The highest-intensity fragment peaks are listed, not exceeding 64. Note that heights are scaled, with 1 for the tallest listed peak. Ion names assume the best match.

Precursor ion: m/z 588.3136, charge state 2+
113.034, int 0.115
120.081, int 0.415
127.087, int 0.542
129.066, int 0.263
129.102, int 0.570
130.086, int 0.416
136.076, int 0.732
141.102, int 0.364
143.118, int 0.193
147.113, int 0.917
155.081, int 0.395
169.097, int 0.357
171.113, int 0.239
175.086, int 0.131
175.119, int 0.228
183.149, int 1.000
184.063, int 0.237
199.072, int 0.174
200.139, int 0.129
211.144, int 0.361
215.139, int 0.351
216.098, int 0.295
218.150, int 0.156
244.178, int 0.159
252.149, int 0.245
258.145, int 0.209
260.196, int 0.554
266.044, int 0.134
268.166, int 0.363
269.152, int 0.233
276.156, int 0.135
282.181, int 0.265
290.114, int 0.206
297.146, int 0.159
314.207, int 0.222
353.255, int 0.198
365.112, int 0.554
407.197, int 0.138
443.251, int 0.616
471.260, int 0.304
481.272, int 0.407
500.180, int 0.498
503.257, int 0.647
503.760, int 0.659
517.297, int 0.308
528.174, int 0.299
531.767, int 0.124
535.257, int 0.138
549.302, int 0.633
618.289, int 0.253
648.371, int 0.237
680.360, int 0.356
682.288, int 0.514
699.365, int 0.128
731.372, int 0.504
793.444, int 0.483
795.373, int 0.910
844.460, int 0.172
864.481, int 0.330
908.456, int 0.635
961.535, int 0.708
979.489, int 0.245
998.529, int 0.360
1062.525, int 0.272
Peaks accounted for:
147.113	y1 +K
276.156	y2 +E
407.197	y3 +M
535.257	y4 +Q
682.288	y5 +M(+15.99)
795.373	y6 +L
908.456	y7 +L
503.257	y8^2 +P
1062.525	y9 +G
531.767	y9^2
171.113	b2 +IG
268.166	b3 +P
129.102	y1-H2O
130.086	y1-NH3
258.145	y2-H2O
618.289	y5-CH4SO
731.372	y6-CH4SO
844.460	y7-CH4SO
471.260	y8-CH4SO^2
998.529	y9-CH4SO
143.118	a2
503.760	y8^2 13C
Likeliest peptide: IGPLLM(+15.99)QMEK
Probability: 0.98
Modifications: oxidation on M6
Molecular formula: C51H90N12O15S2
Theoretical neutral mass: 1174.6090 Da
Error: +3.1 ppm
Explained intensity: 38%
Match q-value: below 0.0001
Observed mass: 1174.613 Da
Order taken from the database: none

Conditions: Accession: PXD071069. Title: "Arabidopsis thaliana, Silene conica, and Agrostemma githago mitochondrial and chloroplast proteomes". Experimental condition: organism: Arabidopsis thaliana; strain: Col-0; material: purified chloroplasts from rosette leaves; time: about 9 weeks after sowing; medium: potting mix, short day (10 h light); extract: PreOmics iST lysis, S-trap tryptic digest. enzyme=trypsin. The instrument in this experiment was Q Exactive HF; ions were fragmented by HCD.